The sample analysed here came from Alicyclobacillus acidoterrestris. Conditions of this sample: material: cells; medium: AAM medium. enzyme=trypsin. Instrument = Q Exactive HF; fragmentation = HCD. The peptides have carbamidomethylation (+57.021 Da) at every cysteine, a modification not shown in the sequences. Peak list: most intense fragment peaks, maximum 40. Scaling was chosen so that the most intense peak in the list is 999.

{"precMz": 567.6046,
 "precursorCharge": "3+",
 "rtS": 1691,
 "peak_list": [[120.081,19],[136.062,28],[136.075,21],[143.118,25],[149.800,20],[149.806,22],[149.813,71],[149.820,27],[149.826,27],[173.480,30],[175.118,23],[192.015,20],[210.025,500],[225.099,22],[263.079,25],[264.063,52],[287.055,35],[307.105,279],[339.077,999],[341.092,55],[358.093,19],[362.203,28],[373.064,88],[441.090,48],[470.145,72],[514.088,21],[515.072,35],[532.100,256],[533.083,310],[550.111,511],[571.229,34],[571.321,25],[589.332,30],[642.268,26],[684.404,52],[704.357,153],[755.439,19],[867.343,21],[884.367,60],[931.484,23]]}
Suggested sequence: SHSVCAQGGIN[+0.9840]GAVNTK
Probability correct: 90%
PTMs: deamidation on N11 | Calculated monoisotopic mass: 1699.7948 Da | Mass error: -1.7 ppm | Intensity explained: 10% | Cleavages seen: 8 of 16 | Species: Alicyclobacillus acidoterrestris
Peaks accounted for:
b2 225.099
y3 362.203
b5 571.229
y6-H2O 571.321
y6 589.332
b6 642.268
y7 704.357
b9-NH3 867.343
b9 884.367
y10 931.484